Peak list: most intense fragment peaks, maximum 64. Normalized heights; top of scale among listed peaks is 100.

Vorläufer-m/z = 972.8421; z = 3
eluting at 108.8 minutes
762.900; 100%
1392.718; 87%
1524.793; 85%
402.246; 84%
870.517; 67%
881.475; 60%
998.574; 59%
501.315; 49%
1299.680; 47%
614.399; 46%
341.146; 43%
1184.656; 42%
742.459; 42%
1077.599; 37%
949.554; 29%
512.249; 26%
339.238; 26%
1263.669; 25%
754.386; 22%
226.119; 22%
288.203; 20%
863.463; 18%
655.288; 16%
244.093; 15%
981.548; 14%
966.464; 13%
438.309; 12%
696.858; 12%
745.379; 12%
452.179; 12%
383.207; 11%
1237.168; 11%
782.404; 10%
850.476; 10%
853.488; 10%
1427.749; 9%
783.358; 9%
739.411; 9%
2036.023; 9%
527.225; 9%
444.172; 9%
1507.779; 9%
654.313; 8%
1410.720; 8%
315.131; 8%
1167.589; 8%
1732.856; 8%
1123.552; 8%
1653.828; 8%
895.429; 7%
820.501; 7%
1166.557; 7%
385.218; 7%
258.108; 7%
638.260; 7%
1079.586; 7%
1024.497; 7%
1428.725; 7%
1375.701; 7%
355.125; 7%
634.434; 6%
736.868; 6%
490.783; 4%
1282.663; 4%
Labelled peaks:
226.12  int(PQ)
244.09  b3
258.11  int(EGA)
288.20  y2
315.13  b4
339.24  int(PLK)
341.15  int(PQD)
383.21  int(PVW)
385.22  y3-NH3
402.25  y3
438.31  int(PLKV)
444.17  b5
501.32  y4
512.25  int(PVWE)
527.23  int(PQDW)
614.40  y5
654.31  b7
655.29  int(PQDWQ)
696.86  b13^2+
736.87  b14-NH3^2+
742.46  y6
754.39  y12-NH3^2+
762.90  y12^2+
782.40  b8
853.49  y7-NH3
863.46  b9-H2O
870.52  y7
881.48  b9
981.55  y8-NH3
998.57  y8
1077.60  b11
1184.66  y9
1237.17  y20^2+
1263.67  b12
1282.66  y10-NH3
1299.68  y10
1375.70  b13-NH3
1392.72  b13
1410.72  y11-NH3
1427.75  y11
1507.78  y12-NH3
1524.79  y12
1653.83  y13
1732.86  b16
2036.02  y16
Best match: GEGAEPLKVPVWEPQDWQQQLVNIR (high, 99%)
Chemical formula: C132H202N36O39
Calculated mass: 2915.4930 Da
Precursor error: +3.9 ppm
Bonds covered: 19 of 24
Residues the ladder does not order: G1-G3, P6-L7, P10-V11, I24-R25

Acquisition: This sample is of Homo sapiens origin. enzyme=trypsin. Fragmentation: HCD.